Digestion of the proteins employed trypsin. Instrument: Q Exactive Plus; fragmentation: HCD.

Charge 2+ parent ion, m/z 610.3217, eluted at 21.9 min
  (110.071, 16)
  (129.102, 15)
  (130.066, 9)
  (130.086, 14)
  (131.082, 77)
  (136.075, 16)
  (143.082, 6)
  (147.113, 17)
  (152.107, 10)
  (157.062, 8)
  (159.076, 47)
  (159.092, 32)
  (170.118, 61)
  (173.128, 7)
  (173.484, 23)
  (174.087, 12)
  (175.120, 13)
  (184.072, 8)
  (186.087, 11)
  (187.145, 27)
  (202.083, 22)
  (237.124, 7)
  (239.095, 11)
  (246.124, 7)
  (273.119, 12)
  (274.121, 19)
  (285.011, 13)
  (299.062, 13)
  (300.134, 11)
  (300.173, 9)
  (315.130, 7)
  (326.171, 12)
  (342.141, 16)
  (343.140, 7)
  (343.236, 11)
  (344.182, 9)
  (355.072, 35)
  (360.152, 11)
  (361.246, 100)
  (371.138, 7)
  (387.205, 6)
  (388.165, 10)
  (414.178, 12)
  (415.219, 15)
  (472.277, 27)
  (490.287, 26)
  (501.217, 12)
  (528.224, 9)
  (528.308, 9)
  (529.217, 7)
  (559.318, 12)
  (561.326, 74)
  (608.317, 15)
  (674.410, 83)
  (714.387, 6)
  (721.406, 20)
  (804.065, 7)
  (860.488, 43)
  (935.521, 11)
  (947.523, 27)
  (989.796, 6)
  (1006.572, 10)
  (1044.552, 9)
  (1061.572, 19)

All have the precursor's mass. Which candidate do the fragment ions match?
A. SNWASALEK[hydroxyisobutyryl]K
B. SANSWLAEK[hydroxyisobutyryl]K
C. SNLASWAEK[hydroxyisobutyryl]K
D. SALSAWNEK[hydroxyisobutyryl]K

Answer: B, SANSWLAEK[hydroxyisobutyryl]K. Totals of matched b and y ions: 6 for A, 11 for B, 5 for C and 5 for D.

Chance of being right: 90%
Marked peaks: 129.102 = y1-H2O | 130.086 = y1-NH3 | 131.082 = a2 | 147.113 = y1 | 159.076 = b2 | 159.092 = imm. W | 174.087 = int(NS-CO) | 184.072 = int(NS-H2O) | 186.087 = int(AN) | 202.083 = int(NS) | 246.124 = int(SW-CO) | 273.119 = b3 | 274.121 = int(SW) | 300.173 = int(WL) | 326.171 = int(EK[hydroxyisobutyryl]-H2O) | 342.141 = b4-H2O | 343.236 = y2-H2O | 344.182 = int(EK[hydroxyisobutyryl]) | 360.152 = b4 | 361.246 = y2 | 387.205 = int(SWL) | 388.165 = int(NSW) | 415.219 = int(AEK[hydroxyisobutyryl]) | 472.277 = y3-H2O | 490.287 = y3 | 528.224 = b5-H2O | 528.308 = int(LAEK[hydroxyisobutyryl]) | 561.326 = y4 | 674.410 = y5 | 860.488 = y6 | 947.523 = y7 | 1061.572 = y8